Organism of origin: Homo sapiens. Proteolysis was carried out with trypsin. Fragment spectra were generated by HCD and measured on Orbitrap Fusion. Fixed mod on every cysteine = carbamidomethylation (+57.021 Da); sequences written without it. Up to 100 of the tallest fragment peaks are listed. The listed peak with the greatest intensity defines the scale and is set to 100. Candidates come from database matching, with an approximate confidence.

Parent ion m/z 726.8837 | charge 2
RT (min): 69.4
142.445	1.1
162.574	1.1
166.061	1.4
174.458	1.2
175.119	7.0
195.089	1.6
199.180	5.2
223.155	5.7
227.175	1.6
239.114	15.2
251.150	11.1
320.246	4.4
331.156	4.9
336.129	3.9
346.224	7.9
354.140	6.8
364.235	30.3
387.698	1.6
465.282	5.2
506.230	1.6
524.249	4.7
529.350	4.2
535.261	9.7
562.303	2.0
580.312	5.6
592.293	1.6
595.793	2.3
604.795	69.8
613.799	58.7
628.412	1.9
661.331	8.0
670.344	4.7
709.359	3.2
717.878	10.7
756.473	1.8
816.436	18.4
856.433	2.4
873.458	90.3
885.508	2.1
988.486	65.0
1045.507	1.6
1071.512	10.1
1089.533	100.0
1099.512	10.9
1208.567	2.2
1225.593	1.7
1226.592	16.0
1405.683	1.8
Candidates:
* LLHTDGPLASSWR | 0.99
Mods: none; Molecular formula: C65H101N19O19; Calculated mass: 1451.7521 Da; Matched intensity: 91%; Bond coverage: 8 of 12; Protein match: Sestrin-2 (SESN2, P58004); Residues: 100-112; Species: Homo sapiens; Cleavage: one end was not made by the enzyme; Residues whose order the peaks leave open: P7-A9, S10-W12
Fragment annotation: 175.119 y1, 535.261 y4, 816.436 y7, 873.458 y8, 988.486 y9, 1089.533 y10, 1226.592 y11, 613.799 y11 2+, 670.344 y12 2+, 227.175 b2, 364.235 b3, 465.282 b4, 580.312 b5, 856.433 y8-NH3, 1071.512 y10-H2O, 604.795 y11-H2O 2+, 661.331 y12-H2O 2+, 346.224 b3-H2O, 562.303 b5-H2O, 199.180 a2, 717.878 precursor-H2O 2+, 223.155 internal-LH-CO, 239.114 internal-HT, 251.150 internal-LH, 336.129 internal-HTD-H2O, 354.140 internal-HTD